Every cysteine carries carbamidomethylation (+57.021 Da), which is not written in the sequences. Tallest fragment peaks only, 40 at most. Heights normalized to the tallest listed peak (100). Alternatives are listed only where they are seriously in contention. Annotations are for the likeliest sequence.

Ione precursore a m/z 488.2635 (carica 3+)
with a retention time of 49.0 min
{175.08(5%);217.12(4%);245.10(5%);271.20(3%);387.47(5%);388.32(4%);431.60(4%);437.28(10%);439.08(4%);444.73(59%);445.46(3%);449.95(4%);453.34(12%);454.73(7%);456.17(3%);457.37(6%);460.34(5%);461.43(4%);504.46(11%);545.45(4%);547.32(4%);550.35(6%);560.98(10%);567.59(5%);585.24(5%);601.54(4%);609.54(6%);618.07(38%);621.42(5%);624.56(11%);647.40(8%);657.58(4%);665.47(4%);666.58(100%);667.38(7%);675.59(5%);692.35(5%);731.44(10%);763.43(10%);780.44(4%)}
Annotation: y1 (175.08), y3 (437.28), y11^3+ (444.73), y7^2+ (454.73), b4 (456.17), b8^2+ (457.37), y8^2+ (504.46), y4 (550.35), y9^2+ (560.98), y10^2+ (618.07), y5-H2O (647.40), y11^2+ (666.58), y6-NH3 (763.43)
Peptide matches: {"MPNIVKDDLYVR": "99%"}
Modified residues: none
Theoretical neutral mass: 1461.7650 Da
Error: +2.5 ppm
Intensity explained: 66%
Cleavages seen: 8 of 11
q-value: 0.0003
From protein: LIM domain only 7 (Lmo7, A0AAQ4VMW3)
Position in protein: 341-352
Precursor neutral mass: 1461.769 Da

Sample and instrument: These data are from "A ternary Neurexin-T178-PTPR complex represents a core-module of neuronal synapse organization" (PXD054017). The study covers Mus musculus and Rattus norvegicus. The sample: material: brain membrane fraction; treatment: control IgG affinity purification; method: Orbitrap Elite, CID top10. enzyme=trypsin. Fragmentation | CID. Fragment masses are of low resolution, good to about 0.5 m/z.